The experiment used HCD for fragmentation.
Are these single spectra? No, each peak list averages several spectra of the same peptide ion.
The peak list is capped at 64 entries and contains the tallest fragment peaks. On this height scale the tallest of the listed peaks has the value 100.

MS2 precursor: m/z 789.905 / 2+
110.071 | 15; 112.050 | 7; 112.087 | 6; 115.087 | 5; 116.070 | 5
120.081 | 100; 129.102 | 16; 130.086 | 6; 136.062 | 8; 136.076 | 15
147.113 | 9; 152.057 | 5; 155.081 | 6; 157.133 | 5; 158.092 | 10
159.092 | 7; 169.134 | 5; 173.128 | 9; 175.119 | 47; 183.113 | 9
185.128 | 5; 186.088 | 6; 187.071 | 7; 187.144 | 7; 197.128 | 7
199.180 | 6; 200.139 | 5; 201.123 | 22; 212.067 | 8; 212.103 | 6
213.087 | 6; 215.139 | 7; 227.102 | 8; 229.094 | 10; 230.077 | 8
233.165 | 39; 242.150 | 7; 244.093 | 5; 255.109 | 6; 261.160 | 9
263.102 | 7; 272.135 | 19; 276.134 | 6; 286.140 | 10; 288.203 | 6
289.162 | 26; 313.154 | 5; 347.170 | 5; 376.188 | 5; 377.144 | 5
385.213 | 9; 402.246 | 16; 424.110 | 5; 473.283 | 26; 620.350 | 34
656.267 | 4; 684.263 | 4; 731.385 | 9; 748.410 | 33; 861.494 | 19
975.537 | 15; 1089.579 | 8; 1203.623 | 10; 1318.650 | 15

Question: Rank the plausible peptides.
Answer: LFDNNNLQFAINR
Assignment confidence: 99%

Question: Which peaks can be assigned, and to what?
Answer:
imm R-NH3: 112.09
imm F: 120.08
internal AI-CO: 157.13
y1-NH3: 158.09
y1: 175.12
internal AI: 185.13
internal NN: 229.09
internal DN: 230.08
a2: 233.17
internal LQ: 242.15
b2: 261.16
internal FD: 263.10
y2-NH3: 272.14
internal QF: 276.13
y2: 289.16
internal QFA: 347.17
b3: 376.19
internal FDN: 377.14
y3: 402.25
y4: 473.28
y5: 620.35
y6-NH3: 731.39
y6: 748.41
y7: 861.49
y8: 975.54
y9: 1089.58
y10: 1203.62
y11: 1318.65

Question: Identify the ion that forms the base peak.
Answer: Peak m/z 120.081 -> imm F: the immonium ion of phenylalanine.

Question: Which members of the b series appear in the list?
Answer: b2 and b3.